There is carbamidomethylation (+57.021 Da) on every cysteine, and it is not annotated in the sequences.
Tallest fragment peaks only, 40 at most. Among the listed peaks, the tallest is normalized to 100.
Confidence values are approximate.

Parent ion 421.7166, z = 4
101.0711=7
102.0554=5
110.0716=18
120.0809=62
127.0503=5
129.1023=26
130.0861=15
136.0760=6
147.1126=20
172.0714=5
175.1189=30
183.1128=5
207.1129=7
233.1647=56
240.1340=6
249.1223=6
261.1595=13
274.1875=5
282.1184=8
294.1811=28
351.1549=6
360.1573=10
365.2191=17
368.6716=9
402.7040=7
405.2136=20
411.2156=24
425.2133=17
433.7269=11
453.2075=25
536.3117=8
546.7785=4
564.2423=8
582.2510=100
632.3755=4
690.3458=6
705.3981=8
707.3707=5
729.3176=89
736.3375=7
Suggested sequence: SGHKPDNIQGNLEFK
Confidence: high
PTMs: none | Calculated mass: 1682.8376 Da | Share of listed intensity explained: 38% | Protein match: ATP-dependent translocase ABCB1 (Abcb1a, P21447) | Location: 377-391 | Protein's organism: Mus musculus | Observed mass: 1682.837 Da | Residues the ladder does not order: S1-H3, K4-N7, G10-N11, L12-E13
Identified fragments:
m/z 101.0711: immonium Q
m/z 102.0554: immonium E
m/z 110.0716: immonium H
m/z 120.0809: immonium F
m/z 127.0503: b2-H2O
m/z 129.1023: y1-H2O
m/z 130.0861: y1-NH3
m/z 147.1126: y1
m/z 282.1184: b3
m/z 294.1811: y2
m/z 360.1573: b7-NH3^2+
m/z 368.6716: b7^2+
m/z 405.2136: y3-H2O
m/z 425.2133: b8^2+
m/z 536.3117: y4
m/z 690.3458: y6-NH3
m/z 707.3707: y6
m/z 736.3375: b7

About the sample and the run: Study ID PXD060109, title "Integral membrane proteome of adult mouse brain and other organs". Sample: Mus musculus. Sample details: genotype: wild type; material: intestine; extract: integral membrane fraction (carbonate-extracted); time: adult. Cleaved with trypsin.